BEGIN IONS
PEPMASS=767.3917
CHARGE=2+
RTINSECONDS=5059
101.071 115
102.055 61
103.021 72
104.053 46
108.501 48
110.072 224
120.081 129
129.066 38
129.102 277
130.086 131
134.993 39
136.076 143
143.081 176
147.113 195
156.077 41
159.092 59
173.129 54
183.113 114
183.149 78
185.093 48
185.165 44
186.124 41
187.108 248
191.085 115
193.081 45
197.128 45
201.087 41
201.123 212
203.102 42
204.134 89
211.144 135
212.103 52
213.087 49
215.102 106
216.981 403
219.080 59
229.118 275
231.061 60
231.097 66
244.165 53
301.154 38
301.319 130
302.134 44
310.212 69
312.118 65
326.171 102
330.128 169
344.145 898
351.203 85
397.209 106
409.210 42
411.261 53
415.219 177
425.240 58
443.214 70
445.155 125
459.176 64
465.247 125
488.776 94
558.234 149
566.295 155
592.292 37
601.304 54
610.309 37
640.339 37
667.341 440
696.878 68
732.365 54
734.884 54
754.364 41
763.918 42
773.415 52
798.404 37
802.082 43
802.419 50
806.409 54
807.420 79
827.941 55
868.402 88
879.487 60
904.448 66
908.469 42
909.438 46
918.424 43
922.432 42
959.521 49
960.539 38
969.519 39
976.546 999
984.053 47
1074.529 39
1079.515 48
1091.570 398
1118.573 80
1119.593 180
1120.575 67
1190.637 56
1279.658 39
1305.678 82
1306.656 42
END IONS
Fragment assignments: {"y1 +K": 147.113, "y2 +G": 204.134, "y3 +F": 351.203, "y4 +N": 465.247, "y5 +T": 566.295, "y6 +T": 667.341, "y8 +LV": 879.487, "y9 +P": 976.546, "y9++": 488.776, "y10 +D": 1091.570, "y11 +V": 1190.637, "y12 +D": 1305.678, "b2 +LD": 229.118, "b3 +D": 344.145, "b4 +V": 443.214, "b5 +D": 558.234, "y1-H2O": 129.102, "y1-NH3": 130.086, "y2-H2O": 186.124, "y2-NH3": 187.108, "y9-NH3": 959.521, "a2": 201.123, "a4": 415.219, "internal PL-CO": 183.149, "internal DP-CO": 185.093, "internal TT": 203.102, "internal PL": 211.144, "internal DP": 213.087, "internal DV": 215.102, "internal DD": 231.061, "internal PLV": 310.212, "internal DPL": 326.171, "internal DDV": 330.128, "internal PLVT": 411.261, "internal VDPL": 425.240, "internal DDVD": 445.155, "immonium F": 120.081}
First choice: LDDVDPLVTTNFGK
Probability correct: 0.99
Modifications: none; Monoisotopic mass: 1532.7722 Da; Backbone bonds with an ion: 11 of 13; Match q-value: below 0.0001; Protein's organism: Mus musculus; Residues the ladder does not order: L1-D2, L7-V8

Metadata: Taxonomy: Mus musculus. Experimental condition: strain: C57BL/10J; extract: SDS lysate, MED FASP LysC and trypsin digest. The enzyme used for digestion was trypsin. Instrument used: Q Exactive HF. Fragmentation used: HCD.